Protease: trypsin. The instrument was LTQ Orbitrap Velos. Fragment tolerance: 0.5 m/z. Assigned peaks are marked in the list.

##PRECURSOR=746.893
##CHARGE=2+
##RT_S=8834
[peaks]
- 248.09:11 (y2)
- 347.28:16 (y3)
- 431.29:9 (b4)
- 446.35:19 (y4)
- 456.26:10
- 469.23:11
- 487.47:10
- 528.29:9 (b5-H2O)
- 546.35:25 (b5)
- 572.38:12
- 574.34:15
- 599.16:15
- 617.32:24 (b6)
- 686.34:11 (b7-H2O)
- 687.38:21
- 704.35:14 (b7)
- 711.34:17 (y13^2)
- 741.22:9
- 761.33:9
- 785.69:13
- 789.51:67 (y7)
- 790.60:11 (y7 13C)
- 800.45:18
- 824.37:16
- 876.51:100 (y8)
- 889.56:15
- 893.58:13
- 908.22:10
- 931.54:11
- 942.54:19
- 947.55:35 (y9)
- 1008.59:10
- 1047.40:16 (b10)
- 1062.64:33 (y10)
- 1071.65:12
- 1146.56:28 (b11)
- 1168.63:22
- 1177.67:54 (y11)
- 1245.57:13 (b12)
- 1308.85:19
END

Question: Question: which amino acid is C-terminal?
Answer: The residue is lysine (K).

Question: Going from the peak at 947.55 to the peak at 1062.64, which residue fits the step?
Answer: The residue mass of aspartate (D) is 115.03, which matches the gap of 115.09.

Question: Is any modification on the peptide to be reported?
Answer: No modification to report.

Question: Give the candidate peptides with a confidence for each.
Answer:
1. ALMDDASPFVVVTK - 99%

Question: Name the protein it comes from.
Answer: Hypothetical_protein_conserved (CGC20_14205, A0A504XRU1), residues 326 to 339 (shared; other genes: 3).